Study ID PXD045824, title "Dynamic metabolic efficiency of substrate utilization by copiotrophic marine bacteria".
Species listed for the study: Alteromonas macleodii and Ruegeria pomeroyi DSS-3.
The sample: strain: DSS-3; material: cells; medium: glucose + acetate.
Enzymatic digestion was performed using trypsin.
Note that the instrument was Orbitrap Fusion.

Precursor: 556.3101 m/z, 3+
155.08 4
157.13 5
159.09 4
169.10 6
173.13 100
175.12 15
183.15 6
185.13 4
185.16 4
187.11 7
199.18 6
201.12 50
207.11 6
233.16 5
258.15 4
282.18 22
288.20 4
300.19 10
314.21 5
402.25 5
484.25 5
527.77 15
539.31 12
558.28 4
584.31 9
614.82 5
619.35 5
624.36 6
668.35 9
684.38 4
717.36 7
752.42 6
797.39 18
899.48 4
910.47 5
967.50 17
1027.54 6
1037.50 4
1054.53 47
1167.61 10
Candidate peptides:
1) TVVSLISGIEEHNIR | firm, 99%
Modified residues: none
Formula: C72H123N21O24
Calculated mass: 1665.9050 Da
Intensity explained: 81%
Backbone bonds with an ion: 12 of 14
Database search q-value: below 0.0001
From protein: Carbon monoxide dehydrogenase large chain (coxL-2, Q5LQT9)
Order not shown by the fragments: T1-V2, S4-L5
Identified fragments: 175.12 = y1; 288.20 = y2; 402.25 = y3; 539.31 = y4; 668.35 = y5; 797.39 = y6; 910.47 = y7; 967.50 = y8; 484.25 = y8^2+; 1054.53 = y9; 527.77 = y9^2+; 1167.61 = y10; 584.31 = y10^2+; 201.12 = b2; 300.19 = b3; 1037.50 = y9-17; 282.18 = b3-18; 173.13 = a2; 169.10 = int VS-18; 187.11 = int VS; 258.15 = int ISG; 314.21 = int SLI